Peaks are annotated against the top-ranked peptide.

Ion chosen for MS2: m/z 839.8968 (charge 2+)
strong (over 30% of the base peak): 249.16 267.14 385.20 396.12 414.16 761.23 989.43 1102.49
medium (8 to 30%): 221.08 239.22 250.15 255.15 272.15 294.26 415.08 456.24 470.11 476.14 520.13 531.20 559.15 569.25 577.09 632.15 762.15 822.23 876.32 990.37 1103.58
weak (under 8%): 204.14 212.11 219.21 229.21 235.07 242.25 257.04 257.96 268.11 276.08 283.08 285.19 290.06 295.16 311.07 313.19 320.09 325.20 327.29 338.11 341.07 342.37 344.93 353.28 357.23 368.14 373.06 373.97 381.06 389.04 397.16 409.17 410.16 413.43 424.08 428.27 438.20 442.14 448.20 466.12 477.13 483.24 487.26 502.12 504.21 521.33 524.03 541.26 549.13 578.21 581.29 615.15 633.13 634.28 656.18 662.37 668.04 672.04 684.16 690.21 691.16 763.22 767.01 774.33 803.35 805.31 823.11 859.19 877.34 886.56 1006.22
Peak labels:
- 276.08: y2+
- 504.21: y4+
- 632.15: y5+
- 761.23: y6+
- 876.32: y7+
- 989.43: y8+
- 1102.49: y9+
- 267.14: b2+
- 414.16: b3+
- 577.09: b4+
- 690.21: b5+
- 803.35: b6+
- 249.16: b2-H2O+
- 396.12: b3-H2O+
- 559.15: b4-H2O+
- 662.37: a5+
- 397.16: b3-H2O+ iso1
- 415.08: b3+ iso1
- 578.21: b4+ iso1
- 633.13: y5+ iso1
- 691.16: b5+ iso1
- 762.15: y6+ iso1
- 877.34: y7+ iso1
- 990.37: y8+ iso1
- 1103.58: y9+ iso1
Candidate sequences:
  EHFYIIDEQNNTR (confident, 99%)
Modified residues: none
Molecular formula: C73H107N21O25
Theoretical neutral mass: 1677.7747 Da
Cleavages seen: 9 of 12
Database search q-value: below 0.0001
Protein match: Sigma-w pathway protein YsdB (ysdB, P94520)

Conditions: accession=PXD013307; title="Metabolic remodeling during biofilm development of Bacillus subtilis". The sample was obtained from Bacillus subtilis subsp. subtilis NCIB 3610 = ATCC 6051 = DSM 10. Experimental condition: strain: NCIB 3610; material: pellicle biofilm cells; time: 28 h. The protease used was trypsin. Which fragmentation method? HCD. Fragment m/z values are accurate only to about 0.5.